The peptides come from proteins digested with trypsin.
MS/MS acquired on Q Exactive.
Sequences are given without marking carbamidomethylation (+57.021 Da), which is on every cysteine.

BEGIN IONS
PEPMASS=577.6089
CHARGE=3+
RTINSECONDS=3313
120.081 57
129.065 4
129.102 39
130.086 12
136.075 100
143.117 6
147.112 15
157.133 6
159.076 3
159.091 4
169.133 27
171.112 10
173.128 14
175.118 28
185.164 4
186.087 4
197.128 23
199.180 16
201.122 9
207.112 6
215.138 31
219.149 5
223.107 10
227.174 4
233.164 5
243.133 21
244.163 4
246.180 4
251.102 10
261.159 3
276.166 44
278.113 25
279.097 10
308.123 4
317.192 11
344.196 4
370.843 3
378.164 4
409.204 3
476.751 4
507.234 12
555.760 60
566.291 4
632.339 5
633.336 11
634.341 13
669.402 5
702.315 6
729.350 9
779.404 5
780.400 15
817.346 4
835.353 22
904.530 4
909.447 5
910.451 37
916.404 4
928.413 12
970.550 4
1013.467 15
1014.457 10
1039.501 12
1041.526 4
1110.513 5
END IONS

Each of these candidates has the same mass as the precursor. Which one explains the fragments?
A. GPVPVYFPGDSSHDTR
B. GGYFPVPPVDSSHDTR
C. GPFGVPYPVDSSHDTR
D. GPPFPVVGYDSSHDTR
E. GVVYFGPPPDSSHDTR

Choose B, GGYFPVPPVDSSHDTR. Matched b and y ions by option: 4 for A, 10 for B, 7 for C, 4 for D and 5 for E.

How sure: near certain
Fragment assignments:
imm(F) 120.081
imm(Y) 136.075
PV-CO internal 169.133
y1 175.118
PV internal 197.128
y2 276.166
b3 278.113
FPV internal 344.196
PPVD internal 409.204
y9^2+ 507.234
y10^2+ 555.760
y6 702.315
y7 817.346
y8 916.404
y9 1013.467
y10 1110.513